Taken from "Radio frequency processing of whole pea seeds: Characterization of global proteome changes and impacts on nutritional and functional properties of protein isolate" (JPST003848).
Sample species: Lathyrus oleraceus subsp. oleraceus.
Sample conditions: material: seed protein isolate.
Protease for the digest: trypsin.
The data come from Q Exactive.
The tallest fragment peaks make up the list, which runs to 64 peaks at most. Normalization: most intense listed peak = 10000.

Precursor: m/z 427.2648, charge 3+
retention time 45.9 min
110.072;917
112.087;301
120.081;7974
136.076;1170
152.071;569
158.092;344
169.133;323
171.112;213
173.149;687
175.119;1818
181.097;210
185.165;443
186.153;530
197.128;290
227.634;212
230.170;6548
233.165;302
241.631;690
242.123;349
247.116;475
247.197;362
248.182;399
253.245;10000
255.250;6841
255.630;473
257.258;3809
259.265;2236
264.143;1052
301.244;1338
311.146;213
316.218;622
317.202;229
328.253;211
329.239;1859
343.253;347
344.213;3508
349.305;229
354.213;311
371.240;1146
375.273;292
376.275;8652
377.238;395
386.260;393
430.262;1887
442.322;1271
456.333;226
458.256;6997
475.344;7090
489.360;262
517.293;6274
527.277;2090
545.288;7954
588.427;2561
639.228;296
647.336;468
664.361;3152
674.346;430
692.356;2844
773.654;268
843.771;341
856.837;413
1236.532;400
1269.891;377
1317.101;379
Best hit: (tmt)-NNSFLVK(tmt)
Estimated probability: 98%
PTMs: a TMT 6/10/11-plex tag on the N-terminus and a TMT 6/10/11-plex tag on K7
Formula: C53[13C]8H100N12[15N]2O15
Monoisotopic mass: 1278.7702 Da
Error: +1.9 ppm
Bonds covered: 6 of 6
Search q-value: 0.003
Measured neutral mass: 1278.773 Da
Order taken from the database: none
Fragment ions: 376.275 y1, 475.344 y2, 588.427 y3, 344.213 b1, 458.256 b2, 545.288 b3, 692.356 b4, 527.277 b3-H2O, 674.346 b4-H2O, 316.218 a1, 430.262 a2, 517.293 a3, 664.361 a4, 120.081 immonium F, 230.170 intact tag